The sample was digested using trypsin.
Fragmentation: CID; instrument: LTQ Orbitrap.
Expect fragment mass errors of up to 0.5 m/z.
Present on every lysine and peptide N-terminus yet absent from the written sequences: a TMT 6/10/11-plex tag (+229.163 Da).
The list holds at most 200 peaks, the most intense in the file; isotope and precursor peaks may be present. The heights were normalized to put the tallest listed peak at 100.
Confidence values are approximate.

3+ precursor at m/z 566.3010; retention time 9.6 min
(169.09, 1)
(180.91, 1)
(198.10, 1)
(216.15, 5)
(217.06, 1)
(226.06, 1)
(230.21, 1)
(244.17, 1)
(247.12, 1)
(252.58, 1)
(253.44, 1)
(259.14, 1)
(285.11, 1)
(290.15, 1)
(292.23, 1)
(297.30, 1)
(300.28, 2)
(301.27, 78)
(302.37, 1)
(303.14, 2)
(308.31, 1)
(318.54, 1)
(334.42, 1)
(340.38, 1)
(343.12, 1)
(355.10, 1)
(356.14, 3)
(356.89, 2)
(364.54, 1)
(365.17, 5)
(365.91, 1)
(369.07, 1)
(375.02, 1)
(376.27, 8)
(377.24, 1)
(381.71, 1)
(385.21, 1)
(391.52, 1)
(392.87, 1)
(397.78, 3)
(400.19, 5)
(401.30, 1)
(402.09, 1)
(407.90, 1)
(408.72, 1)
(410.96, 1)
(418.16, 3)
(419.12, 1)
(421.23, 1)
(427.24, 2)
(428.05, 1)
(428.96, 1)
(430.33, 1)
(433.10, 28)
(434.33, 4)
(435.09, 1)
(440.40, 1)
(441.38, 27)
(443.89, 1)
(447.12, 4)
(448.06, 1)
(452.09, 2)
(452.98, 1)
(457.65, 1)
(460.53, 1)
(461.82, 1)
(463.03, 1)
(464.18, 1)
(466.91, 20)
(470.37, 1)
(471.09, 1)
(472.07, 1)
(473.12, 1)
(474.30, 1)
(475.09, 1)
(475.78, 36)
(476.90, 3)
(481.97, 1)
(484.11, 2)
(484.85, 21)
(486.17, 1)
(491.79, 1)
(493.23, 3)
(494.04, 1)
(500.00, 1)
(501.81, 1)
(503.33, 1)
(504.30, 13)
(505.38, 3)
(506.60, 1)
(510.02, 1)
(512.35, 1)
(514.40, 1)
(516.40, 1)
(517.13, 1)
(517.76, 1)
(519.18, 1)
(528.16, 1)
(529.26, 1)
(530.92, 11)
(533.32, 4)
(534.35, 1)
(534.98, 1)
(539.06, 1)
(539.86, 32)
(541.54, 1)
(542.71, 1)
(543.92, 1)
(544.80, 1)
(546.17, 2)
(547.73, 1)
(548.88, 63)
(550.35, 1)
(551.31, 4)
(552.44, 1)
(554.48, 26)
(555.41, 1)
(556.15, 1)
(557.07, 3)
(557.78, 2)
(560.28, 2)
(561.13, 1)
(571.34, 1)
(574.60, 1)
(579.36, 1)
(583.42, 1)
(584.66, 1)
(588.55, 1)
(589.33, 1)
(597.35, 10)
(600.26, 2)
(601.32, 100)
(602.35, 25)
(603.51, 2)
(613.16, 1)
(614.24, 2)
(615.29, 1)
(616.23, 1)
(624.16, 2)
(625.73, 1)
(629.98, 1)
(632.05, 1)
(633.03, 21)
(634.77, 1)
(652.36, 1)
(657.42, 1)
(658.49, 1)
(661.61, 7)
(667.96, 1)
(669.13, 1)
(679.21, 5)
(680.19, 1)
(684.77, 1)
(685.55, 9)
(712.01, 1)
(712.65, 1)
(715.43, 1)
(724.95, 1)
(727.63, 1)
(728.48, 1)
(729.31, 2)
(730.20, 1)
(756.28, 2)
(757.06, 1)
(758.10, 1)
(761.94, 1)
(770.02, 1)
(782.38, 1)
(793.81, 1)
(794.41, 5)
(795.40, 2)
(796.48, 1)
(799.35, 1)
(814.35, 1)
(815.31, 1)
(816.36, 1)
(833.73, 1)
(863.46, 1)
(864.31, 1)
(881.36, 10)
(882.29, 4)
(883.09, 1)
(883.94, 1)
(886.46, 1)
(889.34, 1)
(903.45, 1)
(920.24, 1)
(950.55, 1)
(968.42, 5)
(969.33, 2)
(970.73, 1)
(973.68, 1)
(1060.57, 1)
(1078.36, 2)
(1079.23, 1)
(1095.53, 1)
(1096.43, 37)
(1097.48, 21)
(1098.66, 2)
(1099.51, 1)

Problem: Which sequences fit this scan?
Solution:
1) SSFQDSSQPAGK [very strong, 99%]

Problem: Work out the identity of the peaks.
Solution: 376.27 is y1; 504.30 is y3; 601.32 is y4; 301.27 is y4++; 729.31 is y5; 365.17 is y5++; 551.31 is b3; 679.21 is b4; 794.41 is b5; 881.36 is b6; 441.38 is b6++; 968.42 is b7; 484.85 is b7++; 1096.43 is b8; 548.88 is b8++; 597.35 is b9++; 633.03 is b10++; 533.32 is b3-H2O; 475.78 is b7-H2O++; 539.86 is b8-H2O++; 560.28 is precursor-H2O+++; 377.24 is y1 isotope; 505.38 is y3 isotope; 534.35 is b3-H2O isotope; 552.44 is b3 isotope; 602.35 is y4 isotope; 680.19 is b4 isotope; 730.20 is y5 isotope; 795.40 is b5 isotope; 882.29 is b6 isotope; 969.33 is b7 isotope; 1097.48 is b8 isotope

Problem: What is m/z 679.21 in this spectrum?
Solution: The peak at m/z 679.21 is b4: the first 4 residues (SSFQ), charge 1+.

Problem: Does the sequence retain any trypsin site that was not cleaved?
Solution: The peptide contains none.

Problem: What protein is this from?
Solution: 28S rRNA (cytosine(4447)-C(5))-methyltransferase (NOP2, P46087), residues 674 to 685.

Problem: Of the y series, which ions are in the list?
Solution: y1, y3, y4 and y5.